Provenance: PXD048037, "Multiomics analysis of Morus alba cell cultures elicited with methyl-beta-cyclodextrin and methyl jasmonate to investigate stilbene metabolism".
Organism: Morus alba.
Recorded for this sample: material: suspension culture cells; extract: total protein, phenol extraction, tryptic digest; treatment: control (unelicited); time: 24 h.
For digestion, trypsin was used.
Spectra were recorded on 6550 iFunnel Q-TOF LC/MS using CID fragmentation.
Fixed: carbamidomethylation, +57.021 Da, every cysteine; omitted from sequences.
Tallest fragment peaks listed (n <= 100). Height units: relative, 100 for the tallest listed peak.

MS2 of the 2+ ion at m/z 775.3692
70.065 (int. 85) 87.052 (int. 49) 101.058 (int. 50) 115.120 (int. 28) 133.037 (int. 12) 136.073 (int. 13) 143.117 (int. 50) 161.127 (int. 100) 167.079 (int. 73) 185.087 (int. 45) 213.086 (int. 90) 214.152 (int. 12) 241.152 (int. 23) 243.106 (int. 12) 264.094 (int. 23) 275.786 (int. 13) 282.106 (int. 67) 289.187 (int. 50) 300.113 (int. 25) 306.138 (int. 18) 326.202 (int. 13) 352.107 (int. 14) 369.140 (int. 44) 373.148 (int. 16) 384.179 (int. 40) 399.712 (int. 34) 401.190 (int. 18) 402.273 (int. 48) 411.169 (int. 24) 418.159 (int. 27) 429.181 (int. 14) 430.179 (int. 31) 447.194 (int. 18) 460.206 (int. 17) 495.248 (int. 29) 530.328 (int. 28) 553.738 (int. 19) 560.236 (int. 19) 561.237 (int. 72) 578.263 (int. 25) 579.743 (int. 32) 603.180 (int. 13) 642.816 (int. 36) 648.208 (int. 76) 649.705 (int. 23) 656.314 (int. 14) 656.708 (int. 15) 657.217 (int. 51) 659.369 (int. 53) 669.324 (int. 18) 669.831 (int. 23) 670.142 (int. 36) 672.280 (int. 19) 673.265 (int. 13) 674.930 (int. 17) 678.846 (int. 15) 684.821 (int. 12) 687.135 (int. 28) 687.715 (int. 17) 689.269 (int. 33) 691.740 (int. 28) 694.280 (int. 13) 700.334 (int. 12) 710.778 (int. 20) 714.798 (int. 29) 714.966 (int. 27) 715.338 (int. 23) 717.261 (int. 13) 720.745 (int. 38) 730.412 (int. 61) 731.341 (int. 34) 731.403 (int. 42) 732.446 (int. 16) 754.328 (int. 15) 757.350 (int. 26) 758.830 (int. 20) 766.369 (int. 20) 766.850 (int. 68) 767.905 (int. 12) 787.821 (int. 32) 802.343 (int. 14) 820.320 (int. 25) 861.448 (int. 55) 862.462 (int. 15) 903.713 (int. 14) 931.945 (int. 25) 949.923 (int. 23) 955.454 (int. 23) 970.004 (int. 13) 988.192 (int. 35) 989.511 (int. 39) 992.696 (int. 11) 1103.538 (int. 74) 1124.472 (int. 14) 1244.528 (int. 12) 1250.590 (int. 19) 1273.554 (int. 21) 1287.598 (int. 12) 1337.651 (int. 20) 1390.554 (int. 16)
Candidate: unidentified
Observed mass: 1548.724 Da